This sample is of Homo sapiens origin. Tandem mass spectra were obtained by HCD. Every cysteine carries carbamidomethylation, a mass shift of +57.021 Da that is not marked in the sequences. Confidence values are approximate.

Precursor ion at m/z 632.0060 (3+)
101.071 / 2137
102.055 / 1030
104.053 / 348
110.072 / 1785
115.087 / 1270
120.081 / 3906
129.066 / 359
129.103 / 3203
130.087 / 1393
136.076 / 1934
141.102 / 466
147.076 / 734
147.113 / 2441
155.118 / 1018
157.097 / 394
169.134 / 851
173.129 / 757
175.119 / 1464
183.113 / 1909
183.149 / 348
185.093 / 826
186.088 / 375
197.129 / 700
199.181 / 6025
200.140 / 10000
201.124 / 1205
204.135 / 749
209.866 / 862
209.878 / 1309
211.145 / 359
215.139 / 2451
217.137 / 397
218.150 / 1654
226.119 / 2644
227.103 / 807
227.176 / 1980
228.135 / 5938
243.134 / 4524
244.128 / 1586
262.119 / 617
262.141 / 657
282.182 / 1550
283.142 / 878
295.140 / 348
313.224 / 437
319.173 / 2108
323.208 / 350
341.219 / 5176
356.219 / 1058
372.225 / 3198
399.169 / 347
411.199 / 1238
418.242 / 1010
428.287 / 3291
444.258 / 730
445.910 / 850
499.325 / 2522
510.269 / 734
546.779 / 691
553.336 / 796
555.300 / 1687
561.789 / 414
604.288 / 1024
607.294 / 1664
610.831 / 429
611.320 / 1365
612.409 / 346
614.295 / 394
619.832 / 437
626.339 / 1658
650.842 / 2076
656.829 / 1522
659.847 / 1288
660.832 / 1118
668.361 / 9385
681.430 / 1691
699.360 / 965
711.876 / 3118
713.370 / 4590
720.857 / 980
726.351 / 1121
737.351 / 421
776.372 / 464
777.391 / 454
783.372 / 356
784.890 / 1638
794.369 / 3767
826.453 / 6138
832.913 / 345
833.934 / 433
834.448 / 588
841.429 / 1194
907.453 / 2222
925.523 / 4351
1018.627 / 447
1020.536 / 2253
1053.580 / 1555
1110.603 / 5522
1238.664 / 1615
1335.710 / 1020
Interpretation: NLLMSPQGQVLSAHVSGR (confident)
Modifications: none
Elemental formula: C80H136N26O25S
Protein: AP-2 complex subunit mu (AP2M1, Q96CW1)
Stretches of unproven order: N1-L2, S16-G17
Labelled peaks:
- Imm-Q, 101.07
- Imm-M, 104.05
- Imm-H, 110.07
- int. SP-CO, 157.10
- int. LS-CO, 173.13
- y_1, 175.12
- int. LS-H2O, 183.11
- int. SP, 185.09
- int. QG, 186.09
- int. LL-CO, 199.18
- a_2, 200.14
- int. LS, 201.12
- int. PQ, 226.12
- int. LL, 227.18
- b_2, 228.14
- int. VSG, 244.13
- int. PQG, 283.14
- a_3, 313.22
- y_3, 319.17
- b_3-H2O, 323.21
- b_3, 341.22
- int. PQGQ, 411.20
- y_4, 418.24
- int. PQGQV, 510.27
- y_5, 555.30
- y_12-H2O(2+), 610.83
- y_12-NH3(2+), 611.32
- y_12(2+), 619.83
- y_6, 626.34
- y_13-NH3(2+), 659.85
- y_13(2+), 668.36
- y_14(2+), 711.88
- y_7, 713.37
- y_15(2+), 777.39
- y_8, 826.45
- y_16(2+), 833.93
- b_8, 841.43
- y_9, 925.52
- y_10, 1053.58
- y_11, 1110.60
- y_12, 1238.66
- y_13, 1335.71